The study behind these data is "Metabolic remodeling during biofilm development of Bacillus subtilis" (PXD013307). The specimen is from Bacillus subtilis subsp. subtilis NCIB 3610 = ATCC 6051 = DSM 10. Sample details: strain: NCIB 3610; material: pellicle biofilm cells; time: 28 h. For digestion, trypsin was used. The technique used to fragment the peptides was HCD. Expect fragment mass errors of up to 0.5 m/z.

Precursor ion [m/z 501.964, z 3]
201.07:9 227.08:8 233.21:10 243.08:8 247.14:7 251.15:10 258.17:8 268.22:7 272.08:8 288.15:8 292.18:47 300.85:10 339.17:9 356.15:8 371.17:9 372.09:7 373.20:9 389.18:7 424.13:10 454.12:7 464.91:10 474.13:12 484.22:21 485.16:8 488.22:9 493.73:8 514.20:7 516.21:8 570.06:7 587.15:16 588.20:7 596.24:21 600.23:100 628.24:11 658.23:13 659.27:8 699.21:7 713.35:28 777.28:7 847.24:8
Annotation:
474.13 y3+
587.15 y4+
658.23 y5+
488.22 y8++
201.07 b2+
272.08 b3+
628.24 b7+
699.21 b8+
424.13 b9++
516.21 b11++
600.23 a7+
588.20 y4+ 13C
Best hit: ISASGLVAFALK[Butyryl]EK (tentative)